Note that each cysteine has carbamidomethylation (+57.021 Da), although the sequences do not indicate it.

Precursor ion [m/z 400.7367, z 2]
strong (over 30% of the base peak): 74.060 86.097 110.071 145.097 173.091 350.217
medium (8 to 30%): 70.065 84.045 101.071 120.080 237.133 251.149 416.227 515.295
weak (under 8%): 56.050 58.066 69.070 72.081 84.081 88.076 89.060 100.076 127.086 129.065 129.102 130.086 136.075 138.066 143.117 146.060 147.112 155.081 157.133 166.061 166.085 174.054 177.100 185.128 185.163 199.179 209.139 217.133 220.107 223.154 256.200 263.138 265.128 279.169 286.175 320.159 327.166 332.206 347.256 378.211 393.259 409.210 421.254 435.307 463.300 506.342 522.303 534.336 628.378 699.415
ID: TAIVHLF - almost certain, 99%
Elemental formula: C39H61N9O9
Calculated mass: 799.4592 Da
Mass error: -0.5 ppm
Backbone bonds with an ion: 6 of 6
Neutral mass: 799.459 Da
Specificity: one end was not made by the enzyme
Identified fragments: immonium V (72.081), a1 (74.060), immonium L/I (86.097), immonium H (110.071), immonium F (120.080), a2 (145.097), b2-H2O (155.081), internal AI-CO (157.133), y1 (166.085), b2 (173.091), internal AI (185.128), internal VH-CO (209.139), internal HL-CO (223.154), internal VH (237.133), internal HL (251.149), y2 (279.169), b3 (286.175), internal IVH (350.217), y3 (416.227), internal AIVH (421.254), internal IVHL (463.300), y4 (515.295), b5 (522.303), y5 (628.378), y6 (699.415)

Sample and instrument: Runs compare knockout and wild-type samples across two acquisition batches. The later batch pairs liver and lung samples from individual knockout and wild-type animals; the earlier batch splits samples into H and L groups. Conditions of this sample: material: liver. Peptides were produced with trypsin as the protease. For these spectra the fragmentation method was HCD.